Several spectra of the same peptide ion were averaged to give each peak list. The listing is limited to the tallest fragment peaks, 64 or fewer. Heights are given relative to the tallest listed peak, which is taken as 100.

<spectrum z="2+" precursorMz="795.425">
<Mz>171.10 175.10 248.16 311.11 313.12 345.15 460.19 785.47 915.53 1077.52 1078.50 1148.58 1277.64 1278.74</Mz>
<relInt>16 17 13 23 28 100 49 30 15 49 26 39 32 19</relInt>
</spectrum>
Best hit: AIQEAYEVLIDPTK (0.99)
PTMs: none | Molecular formula: C72H116N16O24 | Theoretical neutral mass: 1588.8348 Da | Intensity explained: 85% | Backbone bonds with an ion: 7 of 13 | Order not fixed by the main ion series: A1-Q3, Y6-E7, V8-I10, T13-K14
Assigned peaks:
mz,ion
345.15,y3
1077.52,y9
460.19,y4
1148.58,y10
1277.64,y11
785.47,y7
313.12,b3
1078.50,y9 M+1
1278.74,y11 M+1
248.16,y2

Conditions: The sample originates from Zea mays. Fragmented by HCD. Fragment masses are of low resolution, good to about 0.5 m/z.